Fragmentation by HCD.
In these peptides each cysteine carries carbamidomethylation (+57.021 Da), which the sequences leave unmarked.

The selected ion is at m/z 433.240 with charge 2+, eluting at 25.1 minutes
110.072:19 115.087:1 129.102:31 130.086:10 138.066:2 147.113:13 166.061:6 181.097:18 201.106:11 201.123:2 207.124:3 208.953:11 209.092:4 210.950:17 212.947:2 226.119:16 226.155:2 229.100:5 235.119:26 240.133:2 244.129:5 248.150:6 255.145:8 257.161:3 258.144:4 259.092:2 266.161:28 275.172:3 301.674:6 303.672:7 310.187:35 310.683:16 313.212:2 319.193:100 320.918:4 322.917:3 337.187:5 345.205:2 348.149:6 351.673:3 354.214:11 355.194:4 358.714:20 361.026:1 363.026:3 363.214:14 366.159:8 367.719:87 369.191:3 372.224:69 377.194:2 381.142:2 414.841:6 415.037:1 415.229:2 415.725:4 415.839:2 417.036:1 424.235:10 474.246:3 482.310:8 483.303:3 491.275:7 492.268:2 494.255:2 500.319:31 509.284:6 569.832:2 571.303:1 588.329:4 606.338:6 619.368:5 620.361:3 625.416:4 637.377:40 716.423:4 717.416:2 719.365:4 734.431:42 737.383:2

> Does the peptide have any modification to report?
No, none.

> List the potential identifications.
MPHKPQK
Est. probability: 0.99
Other possibilities: nothing close

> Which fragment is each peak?
imm(H) at 110.072; y(1)-H2O+ at 129.102; y(1)-NH3+ at 130.086; y(1)+ at 147.113; a(2)+ at 201.106; int. PH-CO at 207.124; int. PQ at 226.119; int. KP at 226.155; b(2)+ at 229.100; int. PH at 235.119; y(2)-H2O+ at 257.161; y(2)-NH3+ at 258.144; int. HK at 266.161; y(2)+ at 275.172; y(5)-NH3++ at 310.683; y(5)++ at 319.193; b(3)-H2O+ at 348.149; b(6)-NH3++ at 351.673; y(3)-H2O+ at 354.214; y(3)-NH3+ at 355.194; int. PHK at 363.214; b(3)+ at 366.159; y(6)++ at 367.719; y(3)+ at 372.224; precursor-H2O++ at 424.235; y(4)-H2O+ at 482.310; int. HKPQ at 491.275; b(4)+ at 494.255; y(4)+ at 500.319; int. PHKPQ at 588.329; y(5)+ at 637.377; b(6)+ at 719.365; y(6)+ at 734.431

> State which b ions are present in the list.
b2, b3, b4 and b6.

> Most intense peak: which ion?
The peak at m/z 319.193 is assigned to y(5)++, which represents the last 5 residues (HKPQK), charge 2+.